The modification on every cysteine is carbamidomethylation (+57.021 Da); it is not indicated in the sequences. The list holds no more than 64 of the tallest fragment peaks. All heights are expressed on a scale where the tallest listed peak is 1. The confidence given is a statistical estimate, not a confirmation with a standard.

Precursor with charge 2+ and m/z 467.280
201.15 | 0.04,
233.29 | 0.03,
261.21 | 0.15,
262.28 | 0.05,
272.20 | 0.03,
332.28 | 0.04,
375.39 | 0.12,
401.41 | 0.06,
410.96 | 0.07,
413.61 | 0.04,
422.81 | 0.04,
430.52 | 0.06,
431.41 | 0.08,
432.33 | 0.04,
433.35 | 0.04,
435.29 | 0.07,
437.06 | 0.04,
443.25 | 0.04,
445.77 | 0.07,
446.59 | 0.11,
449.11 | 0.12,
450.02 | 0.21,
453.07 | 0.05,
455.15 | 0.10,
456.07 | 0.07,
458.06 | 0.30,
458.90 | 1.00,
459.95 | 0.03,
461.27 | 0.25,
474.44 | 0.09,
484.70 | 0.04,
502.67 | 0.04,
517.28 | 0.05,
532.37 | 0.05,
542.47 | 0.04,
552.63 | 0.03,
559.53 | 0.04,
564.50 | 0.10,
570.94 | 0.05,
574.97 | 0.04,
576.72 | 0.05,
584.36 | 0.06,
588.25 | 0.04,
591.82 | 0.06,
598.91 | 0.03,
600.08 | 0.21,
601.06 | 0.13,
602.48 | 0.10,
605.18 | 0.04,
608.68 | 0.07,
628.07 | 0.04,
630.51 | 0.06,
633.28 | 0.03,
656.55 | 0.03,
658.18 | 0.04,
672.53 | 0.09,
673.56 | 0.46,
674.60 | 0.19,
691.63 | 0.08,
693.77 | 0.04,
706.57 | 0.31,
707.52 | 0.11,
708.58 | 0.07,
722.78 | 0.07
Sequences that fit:
#1 LFAQVLSR (99%)
Modified residues: none | Elemental formula: C43H72N12O11 | Theoretical neutral mass: 932.5444 Da | Intensity explained: 22% | Backbone bonds with an ion: 5 of 7 | Observed mass: 932.545 Da | Residues whose order the peaks leave open: L1-F2, S7-R8
Ion assignments:
233.29	a2
261.21	b2
262.28	y2
332.28	b3
375.39	y3
474.44	y4
542.47	b5-NH3
559.53	b5
602.48	y5
672.53	b6
673.56	y6
674.60	y6+i

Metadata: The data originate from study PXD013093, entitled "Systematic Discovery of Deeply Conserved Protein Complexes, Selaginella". In terms of species, the sample is from Selaginella moellendorffii. Protein cleavage by trypsin. The experiment used Orbitrap Fusion Lumos as its mass spectrometer. Expect fragment mass errors of up to 0.5 m/z.